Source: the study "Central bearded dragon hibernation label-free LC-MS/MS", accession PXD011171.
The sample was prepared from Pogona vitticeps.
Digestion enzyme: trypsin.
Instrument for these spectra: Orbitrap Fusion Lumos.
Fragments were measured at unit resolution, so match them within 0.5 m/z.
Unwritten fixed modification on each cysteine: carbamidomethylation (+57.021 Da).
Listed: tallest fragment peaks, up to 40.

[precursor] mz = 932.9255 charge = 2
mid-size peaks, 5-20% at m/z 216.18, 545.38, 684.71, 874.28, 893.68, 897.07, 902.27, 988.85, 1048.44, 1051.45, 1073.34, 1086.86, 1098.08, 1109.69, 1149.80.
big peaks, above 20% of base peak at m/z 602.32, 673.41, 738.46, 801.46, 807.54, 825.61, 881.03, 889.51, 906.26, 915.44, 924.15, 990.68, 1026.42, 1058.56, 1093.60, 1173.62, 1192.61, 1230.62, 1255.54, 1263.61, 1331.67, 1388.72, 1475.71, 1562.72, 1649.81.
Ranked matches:
* SQSSSGTGDEKQAGPWSR (confidence 0.99)
Mods: none
Chemical formula: C75H117N25O31
Monoisotopic mass: 1863.8347 Da
Mass error: +0.9 ppm
Measured neutral mass: 1863.836 Da
Peaks accounted for:
b2+ 216.18
y4+ 545.38
y5+ 602.32
y6+ 673.41
y14++ 738.46
y7+ 801.46
y16++ 825.61
y17++ 889.51
p-H2O++ 924.15
y9+ 1058.56
y10+ 1173.62
b12+ 1192.61
y11+ 1230.62
b13+ 1263.61
y12+ 1331.67
y13+ 1388.72
y14+ 1475.71
y15+ 1562.72
y16+ 1649.81